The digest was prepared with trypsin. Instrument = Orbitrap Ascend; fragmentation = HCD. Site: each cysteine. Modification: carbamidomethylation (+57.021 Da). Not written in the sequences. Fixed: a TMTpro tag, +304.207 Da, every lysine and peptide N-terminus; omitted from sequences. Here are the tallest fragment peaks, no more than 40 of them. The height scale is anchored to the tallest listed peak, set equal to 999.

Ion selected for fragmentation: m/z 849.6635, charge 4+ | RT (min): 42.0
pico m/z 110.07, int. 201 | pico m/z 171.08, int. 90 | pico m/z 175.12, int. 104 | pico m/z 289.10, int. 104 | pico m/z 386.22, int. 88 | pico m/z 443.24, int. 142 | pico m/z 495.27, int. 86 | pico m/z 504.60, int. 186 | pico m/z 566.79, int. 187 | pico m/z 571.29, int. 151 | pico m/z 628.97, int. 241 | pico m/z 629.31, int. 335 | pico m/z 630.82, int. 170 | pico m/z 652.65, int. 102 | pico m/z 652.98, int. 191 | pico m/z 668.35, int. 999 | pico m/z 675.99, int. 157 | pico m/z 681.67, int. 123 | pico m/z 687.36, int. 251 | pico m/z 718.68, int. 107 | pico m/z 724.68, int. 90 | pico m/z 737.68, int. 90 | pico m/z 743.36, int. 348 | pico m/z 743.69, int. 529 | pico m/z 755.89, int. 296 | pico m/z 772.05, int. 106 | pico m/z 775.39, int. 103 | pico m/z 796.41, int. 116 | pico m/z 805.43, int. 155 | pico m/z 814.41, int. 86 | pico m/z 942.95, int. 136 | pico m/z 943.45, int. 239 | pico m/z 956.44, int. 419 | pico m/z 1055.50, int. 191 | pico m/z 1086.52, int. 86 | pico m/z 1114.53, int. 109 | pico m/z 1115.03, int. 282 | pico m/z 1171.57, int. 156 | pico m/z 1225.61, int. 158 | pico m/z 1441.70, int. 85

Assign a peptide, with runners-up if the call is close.
RLGEPCDQLHVCDASQGLVCQPGAGPGGR
Match confidence: 0.99
Alternative assignments: -

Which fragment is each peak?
{"668.35": "y8+", "743.69": "b17+++ 13C", "956.44": "y10+", "743.36": "b17+++", "629.31": "b13+++ 13C", "755.89": "b10++", "1115.03": "b17++ 13C", "687.36": "b9++", "628.97": "b13+++", "943.45": "b13++ 13C", "110.07": "imm H", "1055.50": "y11+", "652.98": "b14+++ 13C", "566.79": "b7++", "630.82": "b8++", "1225.61": "y13+", "805.43": "b11++", "571.29": "y7+", "443.24": "y5+", "942.95": "b13++", "681.67": "b15+++", "796.41": "y9+", "1114.53": "b17++", "175.12": "y1+", "289.10": "internal-CQ", "652.65": "b14+++", "386.22": "y4+"}

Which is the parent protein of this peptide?
CCN family member 5 (CCN5, O76076), residues 59 to 87.

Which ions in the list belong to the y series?
y1, y4, y5, y7, y8, y9, y10, y11 and y13.

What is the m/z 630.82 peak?
That peak, m/z 630.82, is b8++: the first 8 residues (RLGEPCDQ), charge 2+.

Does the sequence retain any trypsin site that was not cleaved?
1, after R1.